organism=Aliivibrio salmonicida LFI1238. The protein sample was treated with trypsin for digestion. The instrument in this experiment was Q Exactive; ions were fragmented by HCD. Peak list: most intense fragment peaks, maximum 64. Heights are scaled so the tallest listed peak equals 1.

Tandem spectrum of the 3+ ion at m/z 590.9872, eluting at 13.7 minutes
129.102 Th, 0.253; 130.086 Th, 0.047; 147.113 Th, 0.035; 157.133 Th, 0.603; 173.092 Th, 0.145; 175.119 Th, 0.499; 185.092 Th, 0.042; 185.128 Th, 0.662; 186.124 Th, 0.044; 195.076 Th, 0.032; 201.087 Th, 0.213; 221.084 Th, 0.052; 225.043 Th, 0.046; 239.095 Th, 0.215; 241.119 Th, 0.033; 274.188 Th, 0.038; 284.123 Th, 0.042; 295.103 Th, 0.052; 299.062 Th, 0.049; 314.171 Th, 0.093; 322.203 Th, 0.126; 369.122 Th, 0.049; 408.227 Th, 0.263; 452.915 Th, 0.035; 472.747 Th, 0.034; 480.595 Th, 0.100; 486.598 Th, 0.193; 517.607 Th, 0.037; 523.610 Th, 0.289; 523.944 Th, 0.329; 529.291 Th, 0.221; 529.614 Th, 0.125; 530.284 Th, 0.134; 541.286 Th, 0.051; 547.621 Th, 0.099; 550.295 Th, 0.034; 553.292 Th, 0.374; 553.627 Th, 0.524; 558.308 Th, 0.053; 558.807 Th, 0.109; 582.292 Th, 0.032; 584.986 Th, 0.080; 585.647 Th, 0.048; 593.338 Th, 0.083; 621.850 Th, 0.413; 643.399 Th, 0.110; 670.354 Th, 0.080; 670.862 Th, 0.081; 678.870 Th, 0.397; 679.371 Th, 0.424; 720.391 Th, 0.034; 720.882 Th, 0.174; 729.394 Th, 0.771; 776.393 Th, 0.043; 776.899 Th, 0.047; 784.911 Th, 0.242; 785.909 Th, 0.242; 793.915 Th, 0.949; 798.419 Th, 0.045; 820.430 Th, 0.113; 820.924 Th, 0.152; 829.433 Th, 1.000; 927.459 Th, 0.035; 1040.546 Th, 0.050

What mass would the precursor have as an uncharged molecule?
1769.940 Da; that is (m/z − 1.00728) times 3.

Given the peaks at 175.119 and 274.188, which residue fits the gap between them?
Gap of 99.069 observed, consistent with residue mass 99.068 for valine (V).

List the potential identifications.
IAETNGKLEGDRNVVR (99%)

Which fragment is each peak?
175.119 y1, 274.188 y2, 643.399 y5, 322.203 y5++, 408.227 y7++, 472.747 y8++, 529.291 y9++, 593.338 y10++, 621.850 y11++, 678.870 y12++, 729.394 y13++, 486.598 y13+++, 793.915 y14++, 529.614 y14+++, 829.433 y15++, 553.292 y15+++, 185.128 b2, 314.171 b3, 798.419 y7-NH3, 927.459 y8-NH3, 1040.546 y9-NH3, 670.354 y12-NH3++, 720.391 y13-H2O++, 720.882 y13-NH3++, 784.911 y14-H2O++, 820.430 y15-H2O++, 820.924 y15-NH3++, 157.133 a2, 584.986 parent-H2O+++, 173.092 int. AE-CO, 186.124 int. GK, 201.087 int. AE, 553.627 y15+++ M+1, 670.862 y12-NH3++ M+1, 679.371 y12++ M+1